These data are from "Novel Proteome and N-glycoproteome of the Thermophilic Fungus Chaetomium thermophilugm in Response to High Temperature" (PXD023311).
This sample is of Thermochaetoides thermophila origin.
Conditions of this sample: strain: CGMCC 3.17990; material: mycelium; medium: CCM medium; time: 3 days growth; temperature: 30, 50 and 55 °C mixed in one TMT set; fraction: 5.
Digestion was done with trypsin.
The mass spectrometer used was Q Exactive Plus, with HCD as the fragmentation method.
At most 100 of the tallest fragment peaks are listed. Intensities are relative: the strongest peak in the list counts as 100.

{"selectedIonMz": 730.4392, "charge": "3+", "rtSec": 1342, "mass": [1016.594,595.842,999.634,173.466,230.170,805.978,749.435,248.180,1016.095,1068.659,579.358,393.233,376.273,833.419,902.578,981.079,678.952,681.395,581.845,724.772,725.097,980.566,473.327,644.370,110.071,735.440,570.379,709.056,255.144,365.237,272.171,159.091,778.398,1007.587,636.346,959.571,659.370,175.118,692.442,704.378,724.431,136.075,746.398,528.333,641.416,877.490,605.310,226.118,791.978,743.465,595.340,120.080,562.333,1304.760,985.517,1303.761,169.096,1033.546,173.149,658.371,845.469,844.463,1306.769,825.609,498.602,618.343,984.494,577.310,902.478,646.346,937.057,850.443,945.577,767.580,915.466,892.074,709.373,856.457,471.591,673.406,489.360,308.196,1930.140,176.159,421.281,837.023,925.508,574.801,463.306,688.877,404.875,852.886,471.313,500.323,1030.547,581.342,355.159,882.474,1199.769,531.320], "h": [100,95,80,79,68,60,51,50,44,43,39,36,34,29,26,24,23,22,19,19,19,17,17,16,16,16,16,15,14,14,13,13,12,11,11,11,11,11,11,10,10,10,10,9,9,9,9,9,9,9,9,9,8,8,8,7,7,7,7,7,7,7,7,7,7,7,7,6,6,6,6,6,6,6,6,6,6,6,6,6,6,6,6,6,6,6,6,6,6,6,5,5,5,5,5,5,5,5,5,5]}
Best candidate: (tmt)-SSNSVEK(tmt)PPILPPIPR
Assignment confidence: secure
Lower-ranked matches: none found
Mods: a TMT 6/10/11-plex tag on the N-terminus and a TMT 6/10/11-plex tag on K7; Calculated monoisotopic mass: 2188.2985 Da; Precursor mass error: -1.3 ppm; Explained intensity: 40%; Bond coverage: 10 of 15; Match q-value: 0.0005; Organism: Chaetomium thermophilum; Neutral mass: 2188.296 Da
Interpreted peaks: 175.12 is y1; 230.17 is cleaved tag; 255.14 is y2-NH3; 272.17 is y2; 308.20 is int(PPI); 421.28 is int(PPIL); 500.32 is y9++; 562.33 is y5-NH3; 577.31 is a4; 579.36 is y5; 595.84 is b7++; 605.31 is b4; 644.37 is b8++; 673.41 is int(SVEK(tmt)); 678.95 is y10++; 692.44 is y6; 704.38 is b5; 724.43 is p-H2O+++; 724.77 is p-NH3+++; 743.47 is y11++; 749.44 is b10++; 805.98 is b11++; 833.42 is b6; 902.58 is y8; 937.06 is y15++; 959.57 is b14++; 999.63 is y9